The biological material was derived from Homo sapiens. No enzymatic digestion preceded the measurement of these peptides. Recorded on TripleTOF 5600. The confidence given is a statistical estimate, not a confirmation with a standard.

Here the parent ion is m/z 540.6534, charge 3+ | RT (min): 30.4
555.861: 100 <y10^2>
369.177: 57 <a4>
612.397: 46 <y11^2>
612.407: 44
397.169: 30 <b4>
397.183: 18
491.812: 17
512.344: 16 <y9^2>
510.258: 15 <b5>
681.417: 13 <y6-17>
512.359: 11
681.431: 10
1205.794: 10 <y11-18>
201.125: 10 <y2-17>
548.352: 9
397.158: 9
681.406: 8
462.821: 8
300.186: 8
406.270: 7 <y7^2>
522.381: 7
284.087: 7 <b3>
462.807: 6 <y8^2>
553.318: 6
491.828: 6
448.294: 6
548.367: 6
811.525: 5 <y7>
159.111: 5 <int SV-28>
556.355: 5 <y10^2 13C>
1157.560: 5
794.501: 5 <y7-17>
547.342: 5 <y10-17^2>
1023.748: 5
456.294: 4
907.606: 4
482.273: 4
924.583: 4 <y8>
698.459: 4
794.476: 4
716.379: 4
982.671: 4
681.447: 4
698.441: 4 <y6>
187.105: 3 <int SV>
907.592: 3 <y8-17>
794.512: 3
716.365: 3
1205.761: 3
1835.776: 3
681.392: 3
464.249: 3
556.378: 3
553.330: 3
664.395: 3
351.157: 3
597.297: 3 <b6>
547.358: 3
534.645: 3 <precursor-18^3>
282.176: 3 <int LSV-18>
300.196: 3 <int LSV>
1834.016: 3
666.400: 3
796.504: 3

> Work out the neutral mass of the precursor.
The neutral mass is 1618.938 Da, from (m/z − 1.00728) × 3.

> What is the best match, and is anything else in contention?
  (pyro)-QGDILSVIIPRARAK (high)

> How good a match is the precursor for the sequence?
The expected m/z is 540.6579, making the error -8.3 ppm.

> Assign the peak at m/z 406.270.
What appears at m/z 406.270 is y7^2, namely the last 7 residues (IPRARAK), charge 2+.

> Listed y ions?
y6, y7, y8, y9, y10 and y11.